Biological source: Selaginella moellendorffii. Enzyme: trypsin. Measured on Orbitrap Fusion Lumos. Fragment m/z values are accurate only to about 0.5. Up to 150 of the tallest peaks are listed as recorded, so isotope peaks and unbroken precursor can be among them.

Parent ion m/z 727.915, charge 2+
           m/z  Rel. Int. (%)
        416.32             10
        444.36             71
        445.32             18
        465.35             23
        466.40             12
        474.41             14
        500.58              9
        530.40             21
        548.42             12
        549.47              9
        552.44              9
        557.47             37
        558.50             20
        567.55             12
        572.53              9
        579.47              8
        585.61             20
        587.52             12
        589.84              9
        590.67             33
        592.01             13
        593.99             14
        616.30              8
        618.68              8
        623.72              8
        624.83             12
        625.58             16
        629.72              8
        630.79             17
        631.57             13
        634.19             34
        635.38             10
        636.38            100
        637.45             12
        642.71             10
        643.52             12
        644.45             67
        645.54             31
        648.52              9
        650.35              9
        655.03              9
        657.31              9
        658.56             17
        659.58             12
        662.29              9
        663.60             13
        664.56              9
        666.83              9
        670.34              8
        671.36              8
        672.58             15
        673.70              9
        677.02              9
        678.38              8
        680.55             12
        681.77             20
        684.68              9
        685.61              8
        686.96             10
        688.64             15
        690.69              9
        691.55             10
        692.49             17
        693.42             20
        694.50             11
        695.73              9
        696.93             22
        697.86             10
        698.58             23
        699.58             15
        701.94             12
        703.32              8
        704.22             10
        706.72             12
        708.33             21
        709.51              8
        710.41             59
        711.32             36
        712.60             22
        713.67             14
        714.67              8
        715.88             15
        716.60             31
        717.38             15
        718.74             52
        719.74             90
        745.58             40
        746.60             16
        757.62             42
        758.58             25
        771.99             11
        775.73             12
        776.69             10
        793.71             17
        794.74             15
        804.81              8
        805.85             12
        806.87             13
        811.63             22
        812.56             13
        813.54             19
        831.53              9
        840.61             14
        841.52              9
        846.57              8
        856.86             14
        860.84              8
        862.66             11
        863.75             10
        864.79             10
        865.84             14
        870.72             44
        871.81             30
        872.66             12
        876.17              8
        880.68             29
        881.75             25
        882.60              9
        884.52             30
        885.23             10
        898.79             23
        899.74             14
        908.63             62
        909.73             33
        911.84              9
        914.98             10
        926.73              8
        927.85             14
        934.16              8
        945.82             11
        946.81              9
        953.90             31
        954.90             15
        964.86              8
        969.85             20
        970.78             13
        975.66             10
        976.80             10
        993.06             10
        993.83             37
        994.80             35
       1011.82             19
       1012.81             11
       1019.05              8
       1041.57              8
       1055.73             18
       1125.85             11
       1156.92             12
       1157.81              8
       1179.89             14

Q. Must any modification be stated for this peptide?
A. No, none.

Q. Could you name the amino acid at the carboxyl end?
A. R (arginine).

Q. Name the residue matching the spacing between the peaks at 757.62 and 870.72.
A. The step is 113.10; leucine or isoleucine (L/I) has residue mass 113.08 and matches it.

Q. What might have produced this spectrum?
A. STSPIVLISIPDGR
Estimated confidence: 99%
Close rivals: -

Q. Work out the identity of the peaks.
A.
m/z 444.36: y4
m/z 445.32: y4 13C
m/z 557.47: y5
m/z 590.67: y11++
m/z 634.19: y12++
m/z 644.45: y6
m/z 645.54: y6 13C
m/z 680.55: b7-H2O
m/z 698.58: b7
m/z 718.74: parent-H2O++
m/z 757.62: y7
m/z 758.58: y7 13C
m/z 811.63: b8
m/z 812.56: b8 13C
m/z 870.72: y8
m/z 871.81: y8 13C
m/z 880.68: b9-H2O
m/z 1011.82: b10
m/z 1012.81: b10 13C
m/z 1179.89: y11

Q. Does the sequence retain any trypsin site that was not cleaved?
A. Missed cleavages: none.

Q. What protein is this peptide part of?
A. glutamate--tRNA ligase (SELMODRAFT_446550, D8SSC5), residues 700 to 713.

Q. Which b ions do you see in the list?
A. b7, b8 and b10.